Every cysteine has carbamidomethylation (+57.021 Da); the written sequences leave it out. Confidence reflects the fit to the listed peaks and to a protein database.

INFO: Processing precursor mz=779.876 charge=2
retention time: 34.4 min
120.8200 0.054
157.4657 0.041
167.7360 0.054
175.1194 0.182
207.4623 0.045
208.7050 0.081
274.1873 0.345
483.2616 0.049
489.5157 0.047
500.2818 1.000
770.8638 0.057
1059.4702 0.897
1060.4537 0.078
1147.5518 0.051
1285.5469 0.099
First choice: VVRENCWDPEVR
Reliability: fairly confident, 90%
Modifications: only the fixed ones | Chemical formula: C66H103N21O21S | Backbone bonds with an ion: 3 of 11 | From protein: 2-amino-3-carboxymuconate-6-semialdehyde decarboxylase (ACMSD, Q8TDX5) | Organism: Homo sapiens
Annotated peaks: [(500.28, "y4"), (1059.47, "b8"), (274.19, "y2"), (175.12, "y1"), (1285.55, "b10"), (770.86, "precursor-18^2+"), (483.26, "y4-17")]

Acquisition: Material from Homo sapiens was analysed. The digesting enzyme was trypsin. Instrument for these spectra: Q Exactive HF.